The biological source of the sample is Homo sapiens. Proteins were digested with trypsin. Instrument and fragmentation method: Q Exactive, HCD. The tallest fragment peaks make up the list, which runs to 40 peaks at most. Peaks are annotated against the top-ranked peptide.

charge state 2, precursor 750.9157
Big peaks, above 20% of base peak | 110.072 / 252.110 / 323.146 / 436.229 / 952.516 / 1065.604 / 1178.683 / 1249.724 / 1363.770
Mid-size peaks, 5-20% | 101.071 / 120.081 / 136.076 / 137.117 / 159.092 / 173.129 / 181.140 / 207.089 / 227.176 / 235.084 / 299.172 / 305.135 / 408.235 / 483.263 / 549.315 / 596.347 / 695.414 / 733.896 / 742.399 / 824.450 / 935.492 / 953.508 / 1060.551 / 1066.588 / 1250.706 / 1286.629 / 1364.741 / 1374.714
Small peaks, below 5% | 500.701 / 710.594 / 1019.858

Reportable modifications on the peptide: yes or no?
Yes. Present: a heavy SILAC label on R13.

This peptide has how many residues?
Residue count: 13.

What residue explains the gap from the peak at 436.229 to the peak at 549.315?
A difference of 113.086 is observed; it matches leucine or isoleucine (L/I), residue mass 113.084.

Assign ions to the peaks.
181.140 y1 +R[+6.0201]; 483.263 y4 +SQS; 596.347 y5 +I; 695.414 y6 +V; 824.450 y7 +E; 952.516 y8 +Q; 1065.604 y9 +I; 1178.683 y10 +L; 1249.724 y11 +A; 1363.770 y12 +N; 252.110 b2 +HN; 323.146 b3 +A; 436.229 b4 +L; 549.315 b5 +I; 935.492 y8-17; 235.084 b2-17; 305.135 b3-18; 408.235 a4; 742.399 precursor-17^2+; 227.176 int(LI); 299.172 int(NAL); 101.071 immonium Q; 110.072 immonium H

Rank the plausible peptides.
HNALIQEVISQSR[+6.0201]
Confidence: confident

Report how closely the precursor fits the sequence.
The deviation from the calculated m/z of 750.9149 is +1.1 ppm.

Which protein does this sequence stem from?
Cullin-2 (CUL2, Q13617), residues 696 to 708.